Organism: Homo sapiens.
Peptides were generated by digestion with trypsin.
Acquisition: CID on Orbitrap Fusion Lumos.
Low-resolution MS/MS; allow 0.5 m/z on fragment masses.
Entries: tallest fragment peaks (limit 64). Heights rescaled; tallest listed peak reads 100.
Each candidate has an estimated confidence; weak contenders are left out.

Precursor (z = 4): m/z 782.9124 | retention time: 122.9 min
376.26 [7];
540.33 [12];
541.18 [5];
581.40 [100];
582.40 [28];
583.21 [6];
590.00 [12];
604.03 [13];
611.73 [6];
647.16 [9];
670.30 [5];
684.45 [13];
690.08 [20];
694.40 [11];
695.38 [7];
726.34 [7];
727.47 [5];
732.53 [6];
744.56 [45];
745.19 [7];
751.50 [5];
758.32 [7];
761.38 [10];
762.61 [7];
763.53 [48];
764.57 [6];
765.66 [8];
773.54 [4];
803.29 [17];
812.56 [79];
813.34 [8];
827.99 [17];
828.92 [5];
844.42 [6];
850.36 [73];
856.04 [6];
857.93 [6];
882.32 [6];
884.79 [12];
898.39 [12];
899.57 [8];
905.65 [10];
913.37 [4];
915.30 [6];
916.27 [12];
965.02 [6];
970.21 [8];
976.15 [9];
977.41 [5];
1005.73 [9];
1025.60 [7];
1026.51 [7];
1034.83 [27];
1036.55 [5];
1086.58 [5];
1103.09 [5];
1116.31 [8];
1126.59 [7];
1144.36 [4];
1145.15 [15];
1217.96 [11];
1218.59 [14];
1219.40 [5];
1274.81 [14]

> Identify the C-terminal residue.
Arginine, written R.

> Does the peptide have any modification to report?
Yes, the peptide bears a TMT 6/10/11-plex tag on the N-terminus, carbamidomethylation on C9 and a TMT 6/10/11-plex tag on K11.

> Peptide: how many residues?
Its length is 22 residues.

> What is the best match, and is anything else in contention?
{"(tmt)-QAEVQMYVC(cam)NK(tmt)EEYGFLPVPLR": "very strong"}

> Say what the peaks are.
{"581.40": "y5", "582.40": "y5 M+1", "1034.83": "b13^2+", "1218.59": "b16^2+", "1274.81": "b17^2+", "590.00": "b8^2+", "898.39": "y8 or b6-18", "540.33": "b3-18 or b7^2+", "916.27": "b6", "694.40": "y6", "905.65": "b11^2+", "976.15": "y14^2+", "1116.31": "b14^2+"}

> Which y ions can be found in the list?
y5, y6 and y14.